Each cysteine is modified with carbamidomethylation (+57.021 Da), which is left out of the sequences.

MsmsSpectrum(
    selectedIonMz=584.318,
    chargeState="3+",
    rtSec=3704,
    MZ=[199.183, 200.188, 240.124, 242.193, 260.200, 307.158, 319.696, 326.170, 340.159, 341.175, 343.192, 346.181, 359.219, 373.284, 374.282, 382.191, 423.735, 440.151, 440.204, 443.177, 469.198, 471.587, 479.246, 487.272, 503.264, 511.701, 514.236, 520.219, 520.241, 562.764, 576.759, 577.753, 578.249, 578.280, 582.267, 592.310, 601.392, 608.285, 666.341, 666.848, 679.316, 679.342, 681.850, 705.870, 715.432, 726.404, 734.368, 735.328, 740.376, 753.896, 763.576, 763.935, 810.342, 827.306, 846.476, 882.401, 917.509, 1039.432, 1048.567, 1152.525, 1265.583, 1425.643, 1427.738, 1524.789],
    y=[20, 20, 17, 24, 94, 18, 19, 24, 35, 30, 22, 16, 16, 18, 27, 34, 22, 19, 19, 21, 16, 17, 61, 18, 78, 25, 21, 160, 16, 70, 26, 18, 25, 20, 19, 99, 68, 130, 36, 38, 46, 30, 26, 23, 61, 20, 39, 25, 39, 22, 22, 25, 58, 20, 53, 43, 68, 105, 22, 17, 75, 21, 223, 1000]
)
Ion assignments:
1524.789	y13
1427.738	y12
608.285	internal-PPFHE
592.310	y10^2
260.200	y2
1265.583	b11
917.509	y8
601.392	y5
715.432	y6
846.476	y7
679.316	internal-PPFHEA
705.870	y12-NH3^2
423.735	y7^2
753.896	y13-H2O^2
199.183	a2
582.267	internal-PFHEA
373.284	y3
Leading candidate: LIPPFHEAMNDLLLK
Chance of being right: 0.99
Mods: none | Formula: C82H131N19O21S | Precursor neutral mass: 1749.932 Da | Order not shown by the fragments: P4-F5, H6-E7, L14-K15

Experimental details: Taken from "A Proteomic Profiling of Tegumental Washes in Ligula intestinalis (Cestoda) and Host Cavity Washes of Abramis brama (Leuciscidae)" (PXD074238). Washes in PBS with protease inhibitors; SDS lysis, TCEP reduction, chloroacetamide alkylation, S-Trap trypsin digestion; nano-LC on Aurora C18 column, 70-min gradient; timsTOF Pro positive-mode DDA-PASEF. The sample: extract: PBS wash with protease inhibitors. Enzyme used for proteolysis: trypsin. The experiment used timsTOF Pro as its mass spectrometer.